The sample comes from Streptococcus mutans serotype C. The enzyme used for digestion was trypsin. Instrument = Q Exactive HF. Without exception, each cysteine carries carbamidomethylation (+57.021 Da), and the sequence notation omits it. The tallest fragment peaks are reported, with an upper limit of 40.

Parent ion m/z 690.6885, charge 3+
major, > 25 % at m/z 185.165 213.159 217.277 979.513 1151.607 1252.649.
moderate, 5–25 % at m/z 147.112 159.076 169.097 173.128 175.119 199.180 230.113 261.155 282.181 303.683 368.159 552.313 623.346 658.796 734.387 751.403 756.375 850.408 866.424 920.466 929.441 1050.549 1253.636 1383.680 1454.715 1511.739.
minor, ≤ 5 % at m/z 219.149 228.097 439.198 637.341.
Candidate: LVSASTGAMTTALDQAYKNK
Reliability: firm
PTMs: none
Molecular formula: C88H148N24O31S
Monoisotopic mass: 2069.0463 Da
Precursor error: -1.3 ppm
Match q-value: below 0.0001
Residues whose order the peaks leave open: L1-V2, S3-A4, S5-T6, Y17-K18
Explained peaks: 147.11: y1, 159.08: internal SA, 185.17: a2, 213.16: b2, 230.11: internal TGA, 261.16: y2, 282.18: b3-H2O, 552.31: y4, 623.35: y5, 734.39: y6-NH3, 751.40: y6, 756.38: y14²⁺, 850.41: y16²⁺, 866.42: y7, 929.44: y18²⁺, 979.51: y8, 1050.55: y9, 1151.61: y10, 1252.65: y11, 1383.68: y12, 1454.72: y13, 1511.74: y14